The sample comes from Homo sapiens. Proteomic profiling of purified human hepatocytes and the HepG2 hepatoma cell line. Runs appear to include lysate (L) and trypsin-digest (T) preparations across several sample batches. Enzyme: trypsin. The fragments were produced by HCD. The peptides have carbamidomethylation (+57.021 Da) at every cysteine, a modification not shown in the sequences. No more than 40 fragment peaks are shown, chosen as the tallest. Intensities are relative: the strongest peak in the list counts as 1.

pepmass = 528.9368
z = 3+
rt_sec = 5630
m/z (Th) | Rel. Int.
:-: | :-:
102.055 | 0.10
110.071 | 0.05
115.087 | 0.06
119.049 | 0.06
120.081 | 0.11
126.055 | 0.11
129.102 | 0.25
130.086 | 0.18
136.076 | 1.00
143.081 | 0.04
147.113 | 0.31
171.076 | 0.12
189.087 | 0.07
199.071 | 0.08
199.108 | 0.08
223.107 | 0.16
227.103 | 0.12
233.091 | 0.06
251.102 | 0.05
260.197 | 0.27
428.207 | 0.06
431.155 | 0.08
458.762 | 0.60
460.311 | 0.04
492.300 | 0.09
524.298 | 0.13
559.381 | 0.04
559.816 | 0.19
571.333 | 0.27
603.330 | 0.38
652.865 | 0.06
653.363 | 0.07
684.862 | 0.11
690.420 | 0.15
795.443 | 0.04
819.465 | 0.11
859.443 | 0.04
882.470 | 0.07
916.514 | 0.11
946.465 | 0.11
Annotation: y_1 = 147.113, y_2 = 260.197, y_8++ = 524.298, y_9++ = 559.816, y_10++ = 603.330, y_11++ = 684.862, y_1-H2O = 129.102, y_1-NH3 = 130.086, y_8-CH4SO++ = 492.300, y_10-CH4SO++ = 571.333, y_11-CH4SO++ = 652.865, b_2-H2O = 199.071, a_1 = 102.055, a_2 = 189.087, int SY-CO = 223.107, int SY-H2O = 233.091, int SY = 251.102, immonium Y = 136.076, y_11-CH4SO++ isotope = 653.363
Candidates, best first:
1. ESYSALM[Oxidation]RELELK	very high, 99%
Formula: C68H113N17O24S
Calculated monoisotopic mass: 1583.7865 Da
Matched intensity: 64%
Bonds covered: 6 of 12
Source protein: Plectin (PLEC, Q15149)
Protein positions: 793-805
Order not fixed by the main ion series: E1-S2, L6-E11